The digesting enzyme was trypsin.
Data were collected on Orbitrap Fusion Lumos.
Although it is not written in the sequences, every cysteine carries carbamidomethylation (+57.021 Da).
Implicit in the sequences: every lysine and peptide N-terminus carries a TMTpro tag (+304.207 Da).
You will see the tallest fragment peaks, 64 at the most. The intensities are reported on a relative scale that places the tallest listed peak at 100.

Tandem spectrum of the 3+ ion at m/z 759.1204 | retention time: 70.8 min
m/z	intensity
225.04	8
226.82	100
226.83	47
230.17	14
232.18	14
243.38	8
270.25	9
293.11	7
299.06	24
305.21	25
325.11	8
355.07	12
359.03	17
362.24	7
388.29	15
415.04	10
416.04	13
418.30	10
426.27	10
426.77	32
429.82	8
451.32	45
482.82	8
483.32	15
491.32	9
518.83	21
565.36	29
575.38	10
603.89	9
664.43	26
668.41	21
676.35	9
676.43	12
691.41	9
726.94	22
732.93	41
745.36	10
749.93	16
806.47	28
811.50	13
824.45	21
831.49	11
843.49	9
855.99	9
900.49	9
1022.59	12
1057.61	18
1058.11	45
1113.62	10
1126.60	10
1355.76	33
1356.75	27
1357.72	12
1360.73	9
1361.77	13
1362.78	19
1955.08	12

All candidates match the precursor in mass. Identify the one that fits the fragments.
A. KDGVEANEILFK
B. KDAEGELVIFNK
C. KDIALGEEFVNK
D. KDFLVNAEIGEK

Candidate C. Ion types: b and y; matched: 2 for A, 4 for B, 14 for C and 2 for D.

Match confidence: near certain
Assigned peaks: intact tag at 305.21; b2++ at 426.77; y1 at 451.32; b3++ at 483.32; b4++ at 518.83; y2 at 565.36; b5++ at 575.38; b6++ at 603.89; y3 at 664.43; b7++ at 668.41; b8++ at 732.93; b9++ at 806.47; y4 at 811.50; b10++ at 855.99; y7 at 1126.60